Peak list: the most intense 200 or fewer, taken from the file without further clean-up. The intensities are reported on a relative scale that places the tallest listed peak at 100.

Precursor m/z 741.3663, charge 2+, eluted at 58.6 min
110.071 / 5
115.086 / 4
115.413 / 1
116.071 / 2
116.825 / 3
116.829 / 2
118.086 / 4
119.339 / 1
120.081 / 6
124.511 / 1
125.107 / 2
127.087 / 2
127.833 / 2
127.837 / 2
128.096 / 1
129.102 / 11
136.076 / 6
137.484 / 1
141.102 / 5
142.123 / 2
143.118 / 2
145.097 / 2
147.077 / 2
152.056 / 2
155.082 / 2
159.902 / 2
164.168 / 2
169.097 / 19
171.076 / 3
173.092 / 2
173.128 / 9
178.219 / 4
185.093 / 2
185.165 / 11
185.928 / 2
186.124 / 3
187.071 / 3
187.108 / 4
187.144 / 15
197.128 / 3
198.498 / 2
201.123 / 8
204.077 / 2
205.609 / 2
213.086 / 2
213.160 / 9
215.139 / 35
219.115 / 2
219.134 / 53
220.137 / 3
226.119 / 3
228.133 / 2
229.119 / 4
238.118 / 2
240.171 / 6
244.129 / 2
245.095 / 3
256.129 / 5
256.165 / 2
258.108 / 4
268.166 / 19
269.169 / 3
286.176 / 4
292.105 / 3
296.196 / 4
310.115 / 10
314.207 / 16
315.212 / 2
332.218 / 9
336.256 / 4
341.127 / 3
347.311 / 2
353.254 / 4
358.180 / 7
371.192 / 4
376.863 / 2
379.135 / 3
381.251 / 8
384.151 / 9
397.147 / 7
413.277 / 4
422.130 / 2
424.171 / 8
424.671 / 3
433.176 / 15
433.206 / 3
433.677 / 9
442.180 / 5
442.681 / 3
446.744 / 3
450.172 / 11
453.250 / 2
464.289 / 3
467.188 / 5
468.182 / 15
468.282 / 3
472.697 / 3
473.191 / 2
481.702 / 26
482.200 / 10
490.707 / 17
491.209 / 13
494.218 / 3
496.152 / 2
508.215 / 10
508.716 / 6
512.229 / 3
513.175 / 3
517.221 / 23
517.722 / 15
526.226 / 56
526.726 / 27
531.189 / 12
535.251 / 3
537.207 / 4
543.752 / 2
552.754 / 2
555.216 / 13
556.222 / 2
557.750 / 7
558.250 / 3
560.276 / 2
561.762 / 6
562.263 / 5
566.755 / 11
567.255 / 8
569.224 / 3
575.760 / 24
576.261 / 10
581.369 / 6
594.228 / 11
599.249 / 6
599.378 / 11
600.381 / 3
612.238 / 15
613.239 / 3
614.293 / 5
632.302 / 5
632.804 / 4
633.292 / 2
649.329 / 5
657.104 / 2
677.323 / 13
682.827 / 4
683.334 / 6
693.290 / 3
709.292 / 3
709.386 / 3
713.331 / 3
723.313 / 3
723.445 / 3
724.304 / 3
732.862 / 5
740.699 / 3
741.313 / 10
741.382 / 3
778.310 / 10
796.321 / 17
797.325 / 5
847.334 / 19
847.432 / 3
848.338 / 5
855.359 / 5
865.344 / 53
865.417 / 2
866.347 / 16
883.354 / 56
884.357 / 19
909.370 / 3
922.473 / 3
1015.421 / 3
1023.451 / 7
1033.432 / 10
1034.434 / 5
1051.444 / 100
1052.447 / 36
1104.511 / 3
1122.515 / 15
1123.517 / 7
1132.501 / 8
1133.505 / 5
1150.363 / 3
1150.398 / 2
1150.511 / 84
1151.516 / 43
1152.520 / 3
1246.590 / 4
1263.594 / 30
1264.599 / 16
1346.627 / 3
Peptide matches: {"DGHSASGPSSPAVLTV": "confident"}
PTMs: none
Formula: C62H100N18O24
Mass error: +1.5 ppm
Share of listed intensity explained: 75%
Backbone bonds with an ion: 13 of 15
From protein: Sialoadhesin (SIGLEC1, Q9BZZ2)
Residues: 579-594
Taxon: Homo sapiens
Ion assignments: 1051.444 b(12), 1150.511 b(13), 526.226 b(12) 2+, 883.354 b(10), 219.134 y(2), 865.344 b(10)-H2O, 1151.516 b(13) isotope, 1052.447 b(12) isotope, 215.139 internal LT, 1263.594 b(14), 526.726 b(12) 2+ isotope, 481.702 b(11)-H2O 2+, 575.760 b(13) 2+, 517.221 b(12)-H2O 2+, 169.097 internal PA, 884.357 b(10) isotope, 268.166 internal PAV, 490.707 b(11) 2+, 796.321 b(9), 1264.599 b(14) isotope, 314.207 y(3)-H2O, 866.347 b(10)-H2O isotope, 187.144 internal LT-CO, 468.182 b(5), 1122.515 a(13), 433.176 b(10)-H2O 2+, 517.722 b(12)-H2O 2+ isotope, 612.238 b(7), 555.216 b(6), 491.209 b(11) 2+ isotope, 594.228 b(7)-H2O, 185.165 internal VL-CO, 450.172 b(5)-H2O, 566.755 b(13)-H2O 2+, 599.378 y(6), 778.310 b(9)-H2O, 576.261 b(13) 2+ isotope, 482.200 b(11)-H2O 2+ isotope, 310.115 b(3), 1033.432 b(12)-H2O, 433.677 b(10)-H2O 2+ isotope, 332.218 y(3), 213.160 internal VL, 201.123 y(2)-H2O, 567.255 b(13)-H2O 2+ isotope, 1132.501 b(13)-H2O, 381.251 internal PAVL, 397.147 b(4), 1023.451 a(12), 1123.517 a(13) isotope, 581.369 y(6)-H2O, 632.302 b(14) 2+, 141.102 internal PA-CO, 797.325 b(9) isotope, 855.359 a(10), 110.071 H immonium, 256.129 internal SPA, 1133.505 b(13)-H2O isotope, 1034.434 b(12)-H2O isotope, 442.180 b(10) 2+, 413.277 y(4)-H2O, 537.207 b(6)-H2O, 682.827 b(15) 2+, 632.804 b(14) 2+ isotope, 118.086 y(1), 600.381 y(6) isotope, 379.135 b(4)-H2O, 1152.520 b(13) 2nd isotope, 292.105 b(3)-H2O, 709.292 b(8), 1346.627 b(15)-H2O, 197.128 internal LT-H2O, 269.169 internal PAV isotope, 220.137 y(2) isotope, 613.239 b(7) isotope, 442.681 b(10) 2+ isotope, 185.093 internal PS, 238.118 internal SPA-H2O, 315.212 y(3)-H2O isotope, 155.082 internal GP, 556.222 b(6) isotope, 127.087 internal GP-CO

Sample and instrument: The biological material was derived from Homo sapiens. Enzyme: none (no digestion step). Fragment spectra were generated by HCD and measured on Orbitrap Fusion Lumos.